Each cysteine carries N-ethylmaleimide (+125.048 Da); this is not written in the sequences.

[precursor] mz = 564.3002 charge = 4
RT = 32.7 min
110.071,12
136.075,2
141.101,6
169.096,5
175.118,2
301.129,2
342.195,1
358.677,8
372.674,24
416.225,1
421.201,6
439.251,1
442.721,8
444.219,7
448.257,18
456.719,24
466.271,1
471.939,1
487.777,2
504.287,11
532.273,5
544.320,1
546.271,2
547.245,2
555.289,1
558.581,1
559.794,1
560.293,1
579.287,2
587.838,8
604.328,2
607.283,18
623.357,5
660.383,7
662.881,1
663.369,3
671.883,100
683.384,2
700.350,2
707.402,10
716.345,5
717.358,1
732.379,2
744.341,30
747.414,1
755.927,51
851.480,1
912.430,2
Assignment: RASEYHPAPASLSARPPPPPR
Match confidence: high, 99%
PTMs: none | Molecular formula: C100H156N32O28 | Mass error: -2.2 ppm | Precursor neutral mass: 2253.172 Da | Residues whose order the peaks leave open: R1-E4, S13-R15
Ion assignments: 110.071 (imm(H)) | 136.075 (imm(Y)) | 141.101 (internal-PA-CO) | 169.096 (internal-PA) | 175.118 (y1) | 301.129 (internal-YH) | 372.674 (b6²⁺) | 416.225 (a4) | 421.201 (b7²⁺) | 444.219 (b4) | 448.257 (y13³⁺) | 456.719 (b8²⁺) | 471.939 (y14³⁺) | 487.777 (y9²⁺) | 504.287 (y15³⁺) | 532.273 (b15³⁺) | 544.320 (y10²⁺) | 559.794 (precursor-H2O⁴⁺) | 579.287 (a5) | 587.838 (y11²⁺) | 604.328 (y17³⁺) | 607.283 (b5) | 623.357 (y12²⁺) | 660.383 (y6) | 662.881 (y13-H2O²⁺) | 663.369 (y13-NH3²⁺) | 671.883 (y13²⁺) | 707.402 (y14²⁺) | 716.345 (a6) | 744.341 (b6) | 747.414 (y15-NH3²⁺) | 755.927 (y15²⁺) | 912.430 (b8)

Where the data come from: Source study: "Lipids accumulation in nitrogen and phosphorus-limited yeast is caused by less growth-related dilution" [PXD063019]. Species listed for the study: Yarrowia lipolytica and Rhodotorula toruloides. Recorded for this sample: strain: IFO0880; material: cells; method: label-free data-dependent acquisition, Orbitrap Fusion Lumos. Cleaved with trypsin. Fragmented by HCD.